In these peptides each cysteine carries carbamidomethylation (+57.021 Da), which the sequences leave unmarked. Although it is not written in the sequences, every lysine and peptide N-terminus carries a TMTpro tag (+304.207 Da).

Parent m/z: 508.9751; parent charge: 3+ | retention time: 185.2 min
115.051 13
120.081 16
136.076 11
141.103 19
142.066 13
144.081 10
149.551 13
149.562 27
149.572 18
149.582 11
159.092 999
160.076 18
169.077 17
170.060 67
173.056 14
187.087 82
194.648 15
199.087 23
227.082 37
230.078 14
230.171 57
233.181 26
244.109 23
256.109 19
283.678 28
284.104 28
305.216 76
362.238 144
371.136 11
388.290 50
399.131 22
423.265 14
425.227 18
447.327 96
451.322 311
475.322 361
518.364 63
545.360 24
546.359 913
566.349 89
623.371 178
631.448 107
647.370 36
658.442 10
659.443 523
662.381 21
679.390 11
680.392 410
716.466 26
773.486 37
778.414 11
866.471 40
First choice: GIALWGGDK (confidence 0.99)
Chemical formula: C58[13C]14H115N13[15N]4O18 | Mass error: +5.1 ppm | Share of listed intensity explained: 85% | Bonds covered: 8 of 8 | Species: Mus musculus | Stretches of unproven order: none
Labelled peaks: {"int. GG": 115.051, "immonium W": 159.092, "int. GD": 173.056, "int. GGD": 230.078, "int. WG": 244.109, "y2(2+)": 283.678, "intact tag": 305.216, "b1": 362.238, "y5-NH3(2+)": 425.227, "a2": 447.327, "y1": 451.322, "b2": 475.322, "a3": 518.364, "b3": 546.359, "y2": 566.349, "y3": 623.371, "a4": 631.448, "b4": 659.443, "y4-H2O": 662.381, "y4": 680.392, "y5": 866.471}

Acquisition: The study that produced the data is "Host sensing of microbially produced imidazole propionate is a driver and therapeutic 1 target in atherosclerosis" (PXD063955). Taxon: Mus musculus. Cells lysed in 2% SDS/TCEP buffer with protease and phosphatase inhibitors, boiled, clarified; protein digested and analysed by LC-MS/MS on an Orbitrap Fusion, likely isobaric-labelled multiplexes with peptide fractions. The digest was prepared with trypsin. Run on Orbitrap Fusion, fragmented with HCD.